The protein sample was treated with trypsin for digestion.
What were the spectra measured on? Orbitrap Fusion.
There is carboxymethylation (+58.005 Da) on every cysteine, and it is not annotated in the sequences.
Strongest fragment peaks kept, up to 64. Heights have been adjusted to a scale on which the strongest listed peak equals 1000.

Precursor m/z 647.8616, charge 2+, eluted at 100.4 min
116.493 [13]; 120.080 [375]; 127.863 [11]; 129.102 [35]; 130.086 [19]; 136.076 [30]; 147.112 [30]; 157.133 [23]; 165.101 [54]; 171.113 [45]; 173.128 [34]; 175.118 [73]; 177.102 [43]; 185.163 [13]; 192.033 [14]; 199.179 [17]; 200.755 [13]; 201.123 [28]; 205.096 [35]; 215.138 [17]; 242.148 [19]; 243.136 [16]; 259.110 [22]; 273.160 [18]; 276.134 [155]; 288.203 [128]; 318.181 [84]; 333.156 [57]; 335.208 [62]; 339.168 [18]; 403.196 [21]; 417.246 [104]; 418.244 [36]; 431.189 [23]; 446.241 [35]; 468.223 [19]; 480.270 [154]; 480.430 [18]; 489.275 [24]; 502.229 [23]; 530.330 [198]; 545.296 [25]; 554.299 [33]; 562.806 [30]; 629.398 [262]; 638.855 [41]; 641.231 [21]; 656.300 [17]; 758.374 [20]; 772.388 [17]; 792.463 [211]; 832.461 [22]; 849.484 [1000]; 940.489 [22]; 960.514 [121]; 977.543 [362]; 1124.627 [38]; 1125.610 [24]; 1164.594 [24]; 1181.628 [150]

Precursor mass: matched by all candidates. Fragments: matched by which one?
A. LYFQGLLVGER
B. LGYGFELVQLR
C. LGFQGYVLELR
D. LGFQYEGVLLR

Answer: C (LGFQGYVLELR).

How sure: 0.99
Peak assignments:
120.080: immonium F
136.076: immonium Y
171.113: b2
175.118: y1
177.102: int(GF-CO)
205.096: int(GF)
215.138: int(LE-CO)
243.136: int(LE)
276.134: int(FQ)
288.203: y2
318.181: b3
333.156: int(GFQ)
417.246: y3
418.244: a4
446.241: b4
480.270: y8-H2O 2+
489.275: y8 2+
530.330: y4
554.299: y9-NH3 2+
562.806: y9 2+
629.398: y5
638.855: p-H2O 2+
792.463: y6
832.461: y7-NH3
849.484: y7
960.514: y8-NH3
977.543: y8
1181.628: y10